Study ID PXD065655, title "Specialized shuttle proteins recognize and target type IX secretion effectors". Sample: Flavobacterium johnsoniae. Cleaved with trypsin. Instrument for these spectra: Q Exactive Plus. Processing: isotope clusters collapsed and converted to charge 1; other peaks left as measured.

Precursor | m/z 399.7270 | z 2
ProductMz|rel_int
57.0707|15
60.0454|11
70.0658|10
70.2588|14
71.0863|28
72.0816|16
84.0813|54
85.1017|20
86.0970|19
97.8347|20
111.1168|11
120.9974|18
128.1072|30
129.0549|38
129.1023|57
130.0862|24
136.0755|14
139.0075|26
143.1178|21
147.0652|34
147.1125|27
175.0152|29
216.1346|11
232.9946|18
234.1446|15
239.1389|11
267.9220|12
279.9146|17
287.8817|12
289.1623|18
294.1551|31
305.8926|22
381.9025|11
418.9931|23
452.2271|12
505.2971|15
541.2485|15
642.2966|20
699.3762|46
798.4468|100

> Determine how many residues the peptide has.
It has 7 residues.

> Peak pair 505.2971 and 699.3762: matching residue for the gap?
The gap comes to 194.0791. The residue that fits is histidine (H) with carbamidomethylation, residue mass 194.0804.

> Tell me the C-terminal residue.
K = lysine.

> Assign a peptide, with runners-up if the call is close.
1. VH(cam)ASISK, probability 85%
2. (cam)-VHASISK, probability 5%
The doubt is over which residue is modified.

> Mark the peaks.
{"y(1)+": 147.11, "y(2)+": 234.14, "y(5)+": 505.30, "y(6)+": 699.38, "b(2)+": 294.16, "b(4)+": 452.23, "y(1)-H2O+": 129.10, "y(1)-NH3+": 130.09, "y(2)-H2O+": 216.13, "p+": 798.45, "imm(S)": 60.05, "imm(V)": 72.08, "imm(K-NH3)": 84.08, "imm(L/I)": 86.10}

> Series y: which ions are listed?
y1, y2, y5 and y6.

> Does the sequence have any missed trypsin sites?
It has none.